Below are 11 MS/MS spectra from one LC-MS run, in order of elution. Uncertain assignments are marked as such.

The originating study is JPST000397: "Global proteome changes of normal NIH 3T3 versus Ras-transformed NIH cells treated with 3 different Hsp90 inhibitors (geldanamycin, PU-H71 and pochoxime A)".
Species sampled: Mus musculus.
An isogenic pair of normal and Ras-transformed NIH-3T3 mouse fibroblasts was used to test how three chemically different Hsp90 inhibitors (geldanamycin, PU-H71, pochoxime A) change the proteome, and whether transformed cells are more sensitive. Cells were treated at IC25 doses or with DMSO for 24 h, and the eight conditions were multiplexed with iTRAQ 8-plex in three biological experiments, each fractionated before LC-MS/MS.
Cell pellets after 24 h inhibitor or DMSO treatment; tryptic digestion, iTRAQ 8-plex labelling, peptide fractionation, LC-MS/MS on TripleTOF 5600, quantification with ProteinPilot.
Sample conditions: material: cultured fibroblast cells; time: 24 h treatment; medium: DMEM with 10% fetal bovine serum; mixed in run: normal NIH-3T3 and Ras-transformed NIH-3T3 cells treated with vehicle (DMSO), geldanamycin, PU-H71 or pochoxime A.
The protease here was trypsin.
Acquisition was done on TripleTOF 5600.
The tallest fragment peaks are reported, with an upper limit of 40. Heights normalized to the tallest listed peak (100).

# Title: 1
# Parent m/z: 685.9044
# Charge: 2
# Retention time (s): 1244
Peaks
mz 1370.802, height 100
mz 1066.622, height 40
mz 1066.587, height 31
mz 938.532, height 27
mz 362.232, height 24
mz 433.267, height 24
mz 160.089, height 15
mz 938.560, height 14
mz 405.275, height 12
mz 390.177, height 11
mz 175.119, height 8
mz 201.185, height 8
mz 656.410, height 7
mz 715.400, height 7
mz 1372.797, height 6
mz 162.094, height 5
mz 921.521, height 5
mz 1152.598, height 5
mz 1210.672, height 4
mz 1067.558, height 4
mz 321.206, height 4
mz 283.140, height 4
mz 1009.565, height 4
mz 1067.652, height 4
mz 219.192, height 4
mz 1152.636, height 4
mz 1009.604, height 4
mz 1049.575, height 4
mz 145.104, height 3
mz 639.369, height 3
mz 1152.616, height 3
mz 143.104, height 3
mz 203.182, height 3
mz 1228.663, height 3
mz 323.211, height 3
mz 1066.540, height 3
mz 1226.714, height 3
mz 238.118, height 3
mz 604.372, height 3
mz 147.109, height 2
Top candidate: [iTRAQ8plex]-GAPGQPGTILR
How sure: strong, 90%
Molecular formula: C53[13C]7H103N18[15N]O17
Monoisotopic mass: 1369.7985 Da
Protein's organism: Mus musculus
Precursor neutral mass: 1369.794 Da
Fragment annotation:
175.119,y1
283.140,internal PGQ
362.232,b1
405.275,a2
433.267,b2
639.369,y6-NH3
656.410,y6
715.400,b5
921.521,y9-NH3
938.532,y9
1009.565,y10
1066.587,b9-NH3
1370.802,prec

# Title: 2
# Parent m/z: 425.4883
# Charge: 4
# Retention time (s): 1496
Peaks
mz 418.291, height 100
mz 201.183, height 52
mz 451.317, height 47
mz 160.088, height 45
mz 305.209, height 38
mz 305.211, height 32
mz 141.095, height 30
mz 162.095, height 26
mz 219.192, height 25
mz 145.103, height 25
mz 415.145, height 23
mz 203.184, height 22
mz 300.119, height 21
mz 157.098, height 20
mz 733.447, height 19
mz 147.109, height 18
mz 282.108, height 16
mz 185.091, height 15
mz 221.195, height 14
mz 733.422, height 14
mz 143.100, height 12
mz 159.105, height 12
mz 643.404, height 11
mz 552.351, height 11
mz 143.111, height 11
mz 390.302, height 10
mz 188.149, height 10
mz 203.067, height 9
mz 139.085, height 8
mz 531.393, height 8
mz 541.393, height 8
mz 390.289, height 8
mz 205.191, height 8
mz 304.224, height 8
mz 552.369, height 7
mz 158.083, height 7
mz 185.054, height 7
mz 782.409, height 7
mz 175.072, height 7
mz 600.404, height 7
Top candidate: [iTRAQ8plex]-ILSDPSDDTK[iTRAQ8plex]
How sure: very strong, 99%
Molecular formula: C59[13C]14H123N17[15N]2O26
Monoisotopic mass: 1697.9297 Da
Precursor neutral mass: 1697.924 Da
Fragment annotation:
282.108,internal SDP-H2O
300.119,internal SDP
305.211,whole tag
390.302,a1
415.145,internal DPSD
418.291,b1
451.317,y1
552.369,y2
600.404,b3-H2O
733.447,b4
782.409,y4

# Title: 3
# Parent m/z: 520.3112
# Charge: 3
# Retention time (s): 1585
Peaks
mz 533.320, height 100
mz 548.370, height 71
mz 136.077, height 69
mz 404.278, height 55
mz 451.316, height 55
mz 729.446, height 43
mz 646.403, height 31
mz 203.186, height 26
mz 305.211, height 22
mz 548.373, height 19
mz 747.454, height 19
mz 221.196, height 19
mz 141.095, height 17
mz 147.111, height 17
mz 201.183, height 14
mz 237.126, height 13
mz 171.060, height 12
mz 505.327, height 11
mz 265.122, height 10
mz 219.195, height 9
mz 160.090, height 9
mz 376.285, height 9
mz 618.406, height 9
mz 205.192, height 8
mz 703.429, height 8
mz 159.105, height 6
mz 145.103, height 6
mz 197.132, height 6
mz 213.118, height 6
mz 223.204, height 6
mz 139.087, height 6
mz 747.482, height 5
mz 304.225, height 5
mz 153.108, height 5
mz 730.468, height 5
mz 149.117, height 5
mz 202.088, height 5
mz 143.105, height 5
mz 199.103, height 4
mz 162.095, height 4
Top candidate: [iTRAQ8plex]-VEITYTPK[iTRAQ8plex]
How sure: very strong, 99%
Molecular formula: C58[13C]14H119N15[15N]2O20
Monoisotopic mass: 1557.9228 Da
Protein's organism: Mus musculus
Precursor neutral mass: 1557.912 Da
Fragment annotation:
136.077,Imm-Y
305.211,whole tag
376.285,a1
404.278,b1
451.316,y1
505.327,a2
533.320,b2
548.370,y2
618.406,a3
646.403,b3
729.446,b4-H2O
747.454,b4

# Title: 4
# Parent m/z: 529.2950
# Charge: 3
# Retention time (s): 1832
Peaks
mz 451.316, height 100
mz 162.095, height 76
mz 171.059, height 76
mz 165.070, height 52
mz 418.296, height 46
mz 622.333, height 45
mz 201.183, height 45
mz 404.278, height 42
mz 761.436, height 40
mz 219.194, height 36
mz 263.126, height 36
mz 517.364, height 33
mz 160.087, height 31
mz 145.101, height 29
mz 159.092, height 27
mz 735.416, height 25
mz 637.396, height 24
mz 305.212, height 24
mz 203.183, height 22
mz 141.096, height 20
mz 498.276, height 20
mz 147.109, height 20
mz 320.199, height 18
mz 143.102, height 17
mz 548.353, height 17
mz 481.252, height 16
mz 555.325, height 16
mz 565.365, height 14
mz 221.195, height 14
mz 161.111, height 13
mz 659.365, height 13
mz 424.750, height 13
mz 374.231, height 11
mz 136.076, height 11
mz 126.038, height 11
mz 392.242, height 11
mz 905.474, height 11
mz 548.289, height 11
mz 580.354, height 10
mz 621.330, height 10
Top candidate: [iTRAQ8plex]-LVEDMENK[iTRAQ8plex]
How sure: very strong, 99%
Molecular formula: C54[13C]14H116N16[15N]2O22S
Monoisotopic mass: 1584.8643 Da
Protein's organism: Mus musculus
Precursor neutral mass: 1584.863 Da
Fragment annotation:
305.212,whole tag
418.296,b1
451.316,y1
517.364,b2
565.365,y2
761.436,b4

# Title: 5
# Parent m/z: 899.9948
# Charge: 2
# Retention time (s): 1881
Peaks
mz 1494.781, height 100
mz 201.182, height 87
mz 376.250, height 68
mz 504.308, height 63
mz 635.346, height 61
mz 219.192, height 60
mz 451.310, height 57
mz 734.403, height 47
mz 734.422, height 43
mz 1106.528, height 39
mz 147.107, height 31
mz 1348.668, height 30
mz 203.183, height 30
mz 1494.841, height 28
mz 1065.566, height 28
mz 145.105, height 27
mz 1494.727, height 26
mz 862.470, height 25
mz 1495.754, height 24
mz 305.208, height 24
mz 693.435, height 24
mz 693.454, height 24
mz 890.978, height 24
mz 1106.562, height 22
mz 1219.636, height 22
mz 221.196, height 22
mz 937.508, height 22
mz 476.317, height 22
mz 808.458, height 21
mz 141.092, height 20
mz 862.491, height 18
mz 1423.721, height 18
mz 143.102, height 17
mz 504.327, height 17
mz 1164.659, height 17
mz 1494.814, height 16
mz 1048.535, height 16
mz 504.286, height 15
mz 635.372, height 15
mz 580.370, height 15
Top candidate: [iTRAQ8plex]-AQMVQEDLEK[iTRAQ8plex]
How sure: very strong, 99%
Molecular formula: C63[13C]14H131N19[15N]2O25S
Monoisotopic mass: 1797.9756 Da
Protein's organism: Mus musculus
Precursor neutral mass: 1797.975 Da
Fragment annotation:
376.250,b1
451.310,y1
476.317,a2
504.308,b2
580.370,y2
635.346,b3
693.454,y3
734.422,b4
808.458,y4
862.470,b5
890.978,prec-H2O++
937.508,y5
1048.535,y6-NH3
1065.566,y6
1106.562,b7
1164.659,y7
1219.636,b8
1348.668,b9
1423.721,y9

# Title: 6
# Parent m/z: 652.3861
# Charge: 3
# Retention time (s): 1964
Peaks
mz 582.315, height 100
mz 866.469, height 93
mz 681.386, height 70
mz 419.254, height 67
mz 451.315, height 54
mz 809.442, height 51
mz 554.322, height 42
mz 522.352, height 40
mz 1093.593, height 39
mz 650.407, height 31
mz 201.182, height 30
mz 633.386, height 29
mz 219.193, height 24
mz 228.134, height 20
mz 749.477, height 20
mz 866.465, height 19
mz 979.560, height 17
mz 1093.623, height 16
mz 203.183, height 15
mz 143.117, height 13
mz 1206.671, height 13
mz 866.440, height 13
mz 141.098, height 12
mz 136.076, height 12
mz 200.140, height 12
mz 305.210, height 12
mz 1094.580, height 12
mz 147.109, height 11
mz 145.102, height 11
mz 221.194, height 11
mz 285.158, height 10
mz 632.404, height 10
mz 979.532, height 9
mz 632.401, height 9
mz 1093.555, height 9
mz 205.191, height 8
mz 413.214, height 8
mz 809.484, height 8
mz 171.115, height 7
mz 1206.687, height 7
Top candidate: [iTRAQ8plex]-NYVQGINLVQAK[iTRAQ8plex]
How sure: very strong, 99%
Molecular formula: C74[13C]14H147N23[15N]2O24
Monoisotopic mass: 1954.1461 Da
Protein's organism: Mus musculus
Precursor neutral mass: 1954.136 Da
Fragment annotation:
136.076,Imm-Y
200.140,internal VQ-CO
228.134,internal VQ
305.210,whole tag
413.214,internal QGIN
419.254,b1
451.315,y1
522.352,y2
554.322,a2
582.315,b2
632.401,y3-H2O
633.386,y3-NH3
650.407,y3
681.386,b3
749.477,y4
809.442,b4
866.469,b5
1093.593,b7
1206.671,b8

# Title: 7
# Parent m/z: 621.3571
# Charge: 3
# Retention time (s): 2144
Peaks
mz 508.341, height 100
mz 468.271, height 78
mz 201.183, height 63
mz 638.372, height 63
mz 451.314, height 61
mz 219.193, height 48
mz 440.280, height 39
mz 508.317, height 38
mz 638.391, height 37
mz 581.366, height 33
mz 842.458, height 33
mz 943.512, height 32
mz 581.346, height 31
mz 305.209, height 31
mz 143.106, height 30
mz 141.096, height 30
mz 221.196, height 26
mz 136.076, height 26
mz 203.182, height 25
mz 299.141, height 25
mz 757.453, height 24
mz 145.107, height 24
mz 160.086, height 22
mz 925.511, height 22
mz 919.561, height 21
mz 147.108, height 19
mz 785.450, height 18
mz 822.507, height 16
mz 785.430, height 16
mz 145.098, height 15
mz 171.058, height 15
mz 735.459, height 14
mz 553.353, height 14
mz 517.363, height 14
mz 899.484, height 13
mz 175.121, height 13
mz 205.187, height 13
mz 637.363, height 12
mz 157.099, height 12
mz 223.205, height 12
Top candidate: [iTRAQ8plex]-YLGFGTPSNLGK[iTRAQ8plex]
How sure: very strong, 99%
Molecular formula: C72[13C]14H136N20[15N]2O23
Monoisotopic mass: 1861.0559 Da
Protein's organism: Mus musculus
Precursor neutral mass: 1861.049 Da
Fragment annotation:
136.076,Imm-Y
440.280,a1
451.314,y1
468.271,b1
508.341,y2
581.366,b2
638.391,b3
735.459,y4
757.453,a4
785.450,b4
822.507,y5
842.458,b5
919.561,y6
925.511,b6-H2O
943.512,b6

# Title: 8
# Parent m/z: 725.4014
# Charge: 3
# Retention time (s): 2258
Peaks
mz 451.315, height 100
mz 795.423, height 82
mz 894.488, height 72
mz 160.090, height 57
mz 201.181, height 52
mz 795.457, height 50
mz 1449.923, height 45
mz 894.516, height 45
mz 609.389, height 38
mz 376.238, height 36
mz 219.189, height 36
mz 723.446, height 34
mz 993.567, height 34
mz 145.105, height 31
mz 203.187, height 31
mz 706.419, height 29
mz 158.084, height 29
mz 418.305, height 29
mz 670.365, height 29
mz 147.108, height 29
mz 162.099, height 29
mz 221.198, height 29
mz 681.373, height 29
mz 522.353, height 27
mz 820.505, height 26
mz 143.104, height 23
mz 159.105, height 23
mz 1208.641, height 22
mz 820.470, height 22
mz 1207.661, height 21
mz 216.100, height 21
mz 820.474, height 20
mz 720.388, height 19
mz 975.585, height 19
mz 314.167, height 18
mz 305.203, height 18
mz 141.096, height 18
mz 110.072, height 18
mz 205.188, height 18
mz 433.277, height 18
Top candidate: [iTRAQ8plex]-AGFTGGVVVDFPNSAK[iTRAQ8plex]
How sure: very strong, 99%
Molecular formula: C85[13C]14H156N24[15N]2O28
Monoisotopic mass: 2173.1993 Da
Protein's organism: Mus musculus
Precursor neutral mass: 2173.182 Da
Fragment annotation:
305.203,y3++
433.277,b2
451.315,y1
522.353,y2
609.389,y3
720.388,b5-H2O
795.423,b6
820.474,y5
894.488,b7
993.567,b8
1207.661,b10

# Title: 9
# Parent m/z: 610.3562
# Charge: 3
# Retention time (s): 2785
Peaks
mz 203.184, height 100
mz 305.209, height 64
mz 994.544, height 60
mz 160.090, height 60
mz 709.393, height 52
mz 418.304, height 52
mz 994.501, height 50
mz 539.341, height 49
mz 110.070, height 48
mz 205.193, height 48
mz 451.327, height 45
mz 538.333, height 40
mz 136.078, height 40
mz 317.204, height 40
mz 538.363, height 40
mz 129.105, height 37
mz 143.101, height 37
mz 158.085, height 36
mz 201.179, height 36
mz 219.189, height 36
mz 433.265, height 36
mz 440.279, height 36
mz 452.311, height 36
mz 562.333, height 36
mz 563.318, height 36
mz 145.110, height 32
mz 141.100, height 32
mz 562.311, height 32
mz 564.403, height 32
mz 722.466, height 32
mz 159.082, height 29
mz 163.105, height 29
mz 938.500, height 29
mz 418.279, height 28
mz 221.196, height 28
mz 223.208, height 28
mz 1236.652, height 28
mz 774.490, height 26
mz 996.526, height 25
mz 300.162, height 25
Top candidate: [iTRAQ8plex]-QEFIDGILASK[iTRAQ8plex]
How sure: very strong, 98%
Molecular formula: C69[13C]14H137N19[15N]2O24
Monoisotopic mass: 1828.0556 Da
Protein's organism: Mus musculus
Precursor neutral mass: 1828.047 Da
Fragment annotation:
305.209,whole tag
418.279,y5++
433.265,b1
451.327,y1
562.311,b2
709.393,b3
722.466,y4
994.501,b6

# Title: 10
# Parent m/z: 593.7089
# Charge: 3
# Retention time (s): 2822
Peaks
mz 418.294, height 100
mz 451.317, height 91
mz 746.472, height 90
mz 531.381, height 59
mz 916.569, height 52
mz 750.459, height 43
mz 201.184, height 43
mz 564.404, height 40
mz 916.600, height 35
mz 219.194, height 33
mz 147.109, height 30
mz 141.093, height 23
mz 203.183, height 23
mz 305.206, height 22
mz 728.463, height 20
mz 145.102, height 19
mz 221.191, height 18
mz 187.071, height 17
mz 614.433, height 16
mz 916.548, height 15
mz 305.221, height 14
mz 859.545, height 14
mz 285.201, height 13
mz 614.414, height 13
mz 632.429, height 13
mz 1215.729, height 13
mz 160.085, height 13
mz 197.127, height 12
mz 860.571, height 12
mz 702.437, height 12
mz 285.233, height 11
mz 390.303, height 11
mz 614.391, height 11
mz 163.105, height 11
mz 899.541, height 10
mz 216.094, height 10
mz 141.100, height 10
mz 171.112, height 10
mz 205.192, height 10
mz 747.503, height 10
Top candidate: [iTRAQ8plex]-LLTNLGLGEIK[iTRAQ8plex]
How sure: very strong, 99%
Molecular formula: C67[13C]14H143N19[15N]2O22
Monoisotopic mass: 1778.1127 Da
Protein's organism: Mus musculus
Precursor neutral mass: 1778.105 Da
Fragment annotation:
171.112,internal LG
187.071,internal GE
390.303,a1
418.294,b1
451.317,y1
531.381,b2
564.404,y2
614.414,b3-H2O
632.429,b3
728.463,b4-H2O
746.472,b4
750.459,y4
859.545,b5
899.541,b6-NH3
916.569,b6
1215.729,b9

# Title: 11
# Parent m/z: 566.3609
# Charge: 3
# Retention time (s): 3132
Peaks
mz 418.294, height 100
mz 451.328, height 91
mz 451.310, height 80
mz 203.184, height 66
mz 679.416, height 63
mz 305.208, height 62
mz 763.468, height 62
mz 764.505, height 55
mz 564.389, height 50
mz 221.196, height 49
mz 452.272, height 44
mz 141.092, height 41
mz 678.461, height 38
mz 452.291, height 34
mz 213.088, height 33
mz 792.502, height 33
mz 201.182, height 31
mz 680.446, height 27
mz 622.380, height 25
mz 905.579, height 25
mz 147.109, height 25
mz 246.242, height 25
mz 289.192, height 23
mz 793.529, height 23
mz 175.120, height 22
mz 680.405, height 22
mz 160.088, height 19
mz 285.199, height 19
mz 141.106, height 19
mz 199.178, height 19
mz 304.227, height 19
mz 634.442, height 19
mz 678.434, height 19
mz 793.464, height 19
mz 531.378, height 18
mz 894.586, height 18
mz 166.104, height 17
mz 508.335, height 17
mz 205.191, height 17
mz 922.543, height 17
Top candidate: [iTRAQ8plex]-IFGGLILDIK[iTRAQ8plex]
How sure: weak, 50%
Alternatives: [iTRAQ8plex]-LFGGLILDIK[iTRAQ8plex], weak, 50%
I/L variants: identical fragment masses.
Precursor neutral mass: 1696.061 Da
Fragment annotation (best match):
418.294,b1
451.310,y1
622.380,b3
679.416,b4
792.502,b5
905.579,b6